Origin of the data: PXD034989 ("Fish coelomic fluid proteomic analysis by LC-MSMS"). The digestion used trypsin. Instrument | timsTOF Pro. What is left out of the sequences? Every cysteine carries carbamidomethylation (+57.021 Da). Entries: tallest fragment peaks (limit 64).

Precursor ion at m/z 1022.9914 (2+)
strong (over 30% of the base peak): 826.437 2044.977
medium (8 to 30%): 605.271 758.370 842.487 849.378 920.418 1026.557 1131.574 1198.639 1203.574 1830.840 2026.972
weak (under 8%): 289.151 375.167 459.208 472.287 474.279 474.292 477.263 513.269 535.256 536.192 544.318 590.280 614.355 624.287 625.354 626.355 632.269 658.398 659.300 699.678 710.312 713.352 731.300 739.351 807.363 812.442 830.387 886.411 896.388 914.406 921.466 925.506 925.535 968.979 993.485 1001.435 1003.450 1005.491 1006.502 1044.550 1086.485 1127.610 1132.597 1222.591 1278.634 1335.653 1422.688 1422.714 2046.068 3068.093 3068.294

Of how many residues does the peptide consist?
The peptide is 18 residues long.

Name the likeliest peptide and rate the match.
{"LTCTFSGFSSDPSLAWIR": "99%"}

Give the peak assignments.
474.279 → y3 +WIR
658.398 → y5 +LA
842.487 → y7 +PS
1044.550 → y9 +SD
1131.574 → y10 +S
1278.634 → y11 +F
1335.653 → y12 +G
1422.714 → y13 +S
1830.840 → y16 +CTF
375.167 → b3 +LTC
710.312 → b6 +TFS
914.406 → b8 +GF
1001.435 → b9 +S
605.271 → b5-H2O
896.388 → b8-H2O
886.411 → a8
2044.977 → p

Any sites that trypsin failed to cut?
There are none.

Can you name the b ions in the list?
b3, b6, b8 and b9.

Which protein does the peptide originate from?
Ig-like domain-containing protein (A0A8C1X4G7, Cyprinus carpio), residues 19 to 36; number of other genes with the same peptide: 5.